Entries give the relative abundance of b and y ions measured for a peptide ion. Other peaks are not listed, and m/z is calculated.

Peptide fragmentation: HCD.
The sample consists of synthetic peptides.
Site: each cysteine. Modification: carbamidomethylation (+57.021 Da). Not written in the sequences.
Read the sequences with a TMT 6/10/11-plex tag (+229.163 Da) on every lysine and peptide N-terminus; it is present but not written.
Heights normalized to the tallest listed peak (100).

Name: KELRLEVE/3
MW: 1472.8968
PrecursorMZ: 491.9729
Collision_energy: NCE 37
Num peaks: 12
148.060 100 y1+
247.129 34 y2+
294.218 24 b1++
358.739 85 b2++
415.281 54 b3++
493.332 15 b4++
549.874 5 b5++
614.395 37 b6++
645.357 5 y5+
663.929 5 b7++
758.441 37 y6+
887.483 20 y7+

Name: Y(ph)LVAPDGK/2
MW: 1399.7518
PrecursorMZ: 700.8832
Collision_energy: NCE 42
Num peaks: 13
323.192 1 y4++
376.276 12 y1+
433.297 100 y2+
473.200 73 b1+
548.324 6 y3+
586.284 56 b2+
645.377 63 y4+
685.352 52 b3+
716.414 29 y5+
756.389 31 b4+
815.482 8 y6+
928.567 5 y7+
968.469 8 b6+

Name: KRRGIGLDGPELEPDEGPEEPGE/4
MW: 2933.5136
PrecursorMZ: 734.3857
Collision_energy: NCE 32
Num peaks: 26
148.060 4 y1+
205.082 10 y2+
302.135 100 y3+
431.177 2 y4+
452.294 8 b8+++
546.667 4 b11+++
584.361 3 b12+++
627.375 22 b13+++
659.726 1 b14+++
677.938 71 b8++
698.069 26 b15+++
706.449 1 b9++
741.083 12 b16+++
760.090 25 b17+++
792.441 6 b18+++
819.496 5 b11++
835.455 43 b19+++
876.038 5 b12++
878.469 53 b20+++
940.560 23 b13++
1046.599 9 b15++
1055.416 1 y10+
1111.121 5 b16++
1139.631 13 b17++
1252.679 3 b19++
1354.868 1 b8+